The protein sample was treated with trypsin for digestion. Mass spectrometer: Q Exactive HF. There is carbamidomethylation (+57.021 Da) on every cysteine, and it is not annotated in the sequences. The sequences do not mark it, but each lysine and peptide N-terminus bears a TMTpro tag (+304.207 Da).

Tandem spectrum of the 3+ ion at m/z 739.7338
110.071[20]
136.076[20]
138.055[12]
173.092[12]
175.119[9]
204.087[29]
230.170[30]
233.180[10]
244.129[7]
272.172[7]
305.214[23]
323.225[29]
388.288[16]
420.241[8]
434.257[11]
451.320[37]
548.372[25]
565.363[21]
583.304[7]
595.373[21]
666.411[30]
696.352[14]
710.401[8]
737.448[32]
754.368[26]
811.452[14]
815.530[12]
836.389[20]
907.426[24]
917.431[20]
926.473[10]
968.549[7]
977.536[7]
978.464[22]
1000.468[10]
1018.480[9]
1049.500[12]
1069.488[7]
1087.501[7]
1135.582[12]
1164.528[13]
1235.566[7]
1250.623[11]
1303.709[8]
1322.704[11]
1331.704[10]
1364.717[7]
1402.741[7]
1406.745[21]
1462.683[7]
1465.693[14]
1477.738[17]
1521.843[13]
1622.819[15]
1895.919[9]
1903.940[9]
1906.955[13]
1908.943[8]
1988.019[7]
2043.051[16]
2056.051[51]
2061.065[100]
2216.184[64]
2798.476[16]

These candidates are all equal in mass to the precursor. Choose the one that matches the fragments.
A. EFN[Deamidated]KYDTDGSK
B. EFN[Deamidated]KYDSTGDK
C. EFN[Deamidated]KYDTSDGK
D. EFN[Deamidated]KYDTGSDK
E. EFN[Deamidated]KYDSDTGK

EFN[Deamidated]KYDTDGSK (A). Per candidate, the matched b and y ions number 10 for A, 7 for B, 8 for C, 8 for D and 7 for E.

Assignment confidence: 98%
Matched peaks:
m/z 451.320: y1+
m/z 305.214: cleaved tag
m/z 595.373: y3+
m/z 1406.745: b6+
m/z 136.076: Y immonium
m/z 1622.819: b8+
m/z 696.352: b3+
m/z 811.452: y5+
m/z 1521.843: y8+
m/z 434.257: b1+
m/z 926.473: y6+
m/z 710.401: y4+